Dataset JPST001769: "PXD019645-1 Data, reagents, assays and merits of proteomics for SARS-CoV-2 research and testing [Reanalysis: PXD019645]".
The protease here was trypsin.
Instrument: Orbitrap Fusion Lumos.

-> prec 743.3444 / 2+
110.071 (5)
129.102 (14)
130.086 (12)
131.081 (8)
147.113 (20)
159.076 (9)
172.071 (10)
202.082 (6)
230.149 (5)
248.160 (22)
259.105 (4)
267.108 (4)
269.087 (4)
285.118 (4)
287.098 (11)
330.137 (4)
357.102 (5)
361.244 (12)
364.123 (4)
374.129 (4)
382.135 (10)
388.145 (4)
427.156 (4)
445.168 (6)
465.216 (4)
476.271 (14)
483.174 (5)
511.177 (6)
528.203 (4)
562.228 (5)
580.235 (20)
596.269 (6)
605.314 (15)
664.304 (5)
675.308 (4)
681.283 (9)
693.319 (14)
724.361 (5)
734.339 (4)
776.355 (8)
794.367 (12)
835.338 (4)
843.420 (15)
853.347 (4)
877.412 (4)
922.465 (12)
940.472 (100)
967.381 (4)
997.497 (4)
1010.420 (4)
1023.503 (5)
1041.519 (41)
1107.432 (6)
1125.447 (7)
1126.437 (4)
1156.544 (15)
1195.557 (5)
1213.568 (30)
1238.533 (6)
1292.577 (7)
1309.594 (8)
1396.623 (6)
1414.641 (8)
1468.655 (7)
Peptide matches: {"ASNGDTPTHEDLTK": 0.99}
Modifications: none
Molecular formula: C60H96N18O26
Calculated monoisotopic mass: 1484.6743 Da
Matched intensity: 83%
Order taken from the database: T8-H9
Ion assignments: y1 147.113; y2 248.160; y3 361.244; y4 476.271; y5 605.314; y7 843.420; y8 940.472; y9 1041.519; y10 1156.544; y11 1213.568; y12++ 664.304; y13 1414.641; b2 159.076; b4 330.137; b5 445.168; b10 1010.420; b11 1125.447; b12 1238.533; y1-H2O 129.102; y1-NH3 130.086; y2-H2O 230.149; y6-H2O 724.361; y8-H2O 922.465; y9-H2O 1023.503; y11-H2O 1195.557; y12-H2O 1309.594; y13-H2O 1396.623; b5-H2O 427.156; b6-H2O 528.203; b11-H2O 1107.432; a2 131.081; prec-H2O++ 734.339; internal NG 172.071; internal SN 202.082; internal SNG 259.105; internal HE 267.108; internal NGD 287.098; internal HED-H2O 364.123; internal SNGD 374.129; internal HED 382.135; internal NGDT 388.145; internal PTHED 580.235; internal PTHEDL 693.319; imm. H 110.071